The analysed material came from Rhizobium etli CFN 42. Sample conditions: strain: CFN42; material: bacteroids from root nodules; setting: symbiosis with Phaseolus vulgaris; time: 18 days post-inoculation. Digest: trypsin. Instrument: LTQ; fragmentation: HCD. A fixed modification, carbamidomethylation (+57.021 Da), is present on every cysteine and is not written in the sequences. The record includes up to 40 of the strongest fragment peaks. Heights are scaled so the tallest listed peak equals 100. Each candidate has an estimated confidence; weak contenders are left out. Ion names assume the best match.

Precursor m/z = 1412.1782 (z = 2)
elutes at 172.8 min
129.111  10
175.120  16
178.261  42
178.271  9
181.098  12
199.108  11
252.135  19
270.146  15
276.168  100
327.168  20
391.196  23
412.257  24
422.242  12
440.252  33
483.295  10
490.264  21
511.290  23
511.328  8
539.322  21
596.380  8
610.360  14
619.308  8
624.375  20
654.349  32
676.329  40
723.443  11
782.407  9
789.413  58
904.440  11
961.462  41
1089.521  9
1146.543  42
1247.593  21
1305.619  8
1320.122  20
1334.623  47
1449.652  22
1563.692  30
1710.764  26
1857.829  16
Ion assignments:
| m/z | ion |
|---|---|
| 175.120 | y1+ |
| 276.168 | y2+ |
| 391.196 | y3+ |
| 490.264 | y4+ |
| 619.308 | y5+ |
| 676.329 | y6+ |
| 789.413 | y7+ |
| 904.440 | y8+ |
| 961.462 | y9+ |
| 1089.521 | y10+ |
| 1146.543 | y11+ |
| 1247.593 | y12+ |
| 1334.623 | y13+ |
| 1449.652 | y14+ |
| 1563.692 | y15+ |
| 1710.764 | y16+ |
| 1857.829 | y17+ |
| 1320.122 | y25++ |
| 511.290 | b6+ |
| 624.375 | b7+ |
| 723.443 | b8+ |
| 483.295 | a6+ |
| 596.380 | a7+ |
| 181.098 | internal-PT-H2O |
| 199.108 | internal-PT |
| 252.135 | internal-APT-H2O |
| 270.146 | internal-APT |
| 327.168 | internal-PTAG |
| 440.252 | internal-PTAGL |
| 539.322 | internal-PTAGLV |
Putative peptide: IAPTAGLVDQFFNDSTGQGDLGEVDTR [fairly confident] / IAPTGALVDQFFNDSTGQGDLGEVDTR [doubtful]
Two adjacent residues could be the other way round.
Mods: none
Formula: C121H187N33O45
Error: +2.1 ppm
Explained intensity: 82%
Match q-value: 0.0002
Protein: Hypothetical conserved protein (RHE_CH00462, Q2KD03)
Protein positions: 190-216
Neutral mass: 2822.342 Da